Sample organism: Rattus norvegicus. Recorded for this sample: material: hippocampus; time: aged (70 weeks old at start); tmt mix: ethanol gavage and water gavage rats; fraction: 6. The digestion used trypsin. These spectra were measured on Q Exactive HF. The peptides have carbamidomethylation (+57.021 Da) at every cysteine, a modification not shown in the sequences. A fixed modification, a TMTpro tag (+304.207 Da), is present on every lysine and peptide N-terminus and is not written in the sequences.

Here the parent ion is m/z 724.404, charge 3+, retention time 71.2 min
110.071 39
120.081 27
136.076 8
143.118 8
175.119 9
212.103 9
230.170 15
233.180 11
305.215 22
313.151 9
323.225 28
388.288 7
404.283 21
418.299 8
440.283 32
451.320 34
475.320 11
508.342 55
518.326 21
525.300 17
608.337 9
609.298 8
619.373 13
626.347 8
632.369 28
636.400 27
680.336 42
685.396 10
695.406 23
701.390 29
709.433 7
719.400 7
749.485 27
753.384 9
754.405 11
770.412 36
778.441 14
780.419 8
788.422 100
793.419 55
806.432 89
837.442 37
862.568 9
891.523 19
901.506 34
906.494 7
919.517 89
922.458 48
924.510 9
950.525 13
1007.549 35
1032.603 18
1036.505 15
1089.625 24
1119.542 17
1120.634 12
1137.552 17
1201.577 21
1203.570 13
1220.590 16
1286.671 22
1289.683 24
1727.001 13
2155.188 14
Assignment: SGCALENTTAILQGK
How sure: very high, 99%
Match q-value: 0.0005
Protein: Threonylcarbamoyl-AMP synthase (Yrdc, Q499R4)
Location: 255-269
Precursor neutral mass: 2170.190 Da
Residues the ladder does not order: S1-C3, T9-A10
Ions assigned:
305.22 → tag ion
451.32 → y1
508.34 → y2
609.30 → b3
619.37 → y3-NH3
636.40 → y3
680.34 → b4
749.49 → y4
793.42 → b5
862.57 → y5
922.46 → b6
1036.51 → b7
1119.54 → b8-H2O
1137.55 → b8
1220.59 → b9-H2O